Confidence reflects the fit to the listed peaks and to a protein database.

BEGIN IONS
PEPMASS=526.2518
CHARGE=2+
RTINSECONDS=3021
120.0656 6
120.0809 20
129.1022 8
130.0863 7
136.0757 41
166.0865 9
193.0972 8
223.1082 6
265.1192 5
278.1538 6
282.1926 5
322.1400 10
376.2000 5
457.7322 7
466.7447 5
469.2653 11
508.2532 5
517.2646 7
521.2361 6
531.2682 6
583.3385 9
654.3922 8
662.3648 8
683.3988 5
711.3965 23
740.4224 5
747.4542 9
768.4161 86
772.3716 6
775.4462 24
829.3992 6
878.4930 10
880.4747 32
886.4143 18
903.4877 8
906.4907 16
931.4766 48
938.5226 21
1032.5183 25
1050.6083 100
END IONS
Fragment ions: 166.0865 (y1); 223.1082 (y2); 521.2361 (y6); 531.2682 (b4); 772.3716 (b7); 829.3992 (b8); 886.4143 (b9); 120.0809 (imm(F)); 136.0757 (imm(Y))
What it could be:
  RPNYPGSGGF (0.90)
Mods: none | Elemental formula: C47H66N14O14 | Monoisotopic mass: 1050.4883 Da | Explained intensity: 18% | Neutral mass: 1050.489 Da | Order taken from the database: R1-Y4, P5-S7

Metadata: Sample source (organism): Homo sapiens. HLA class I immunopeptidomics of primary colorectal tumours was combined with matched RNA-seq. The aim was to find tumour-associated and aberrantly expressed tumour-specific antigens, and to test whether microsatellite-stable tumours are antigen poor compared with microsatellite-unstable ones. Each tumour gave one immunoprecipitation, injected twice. Experimental condition: material: primary tumor tissue (colon); clinical group: colorectal adenocarcinoma; extract: HLA class I peptides (W6/32 immunoprecipitation). There was no protease digestion in this experiment. MS used: Orbitrap Ascend.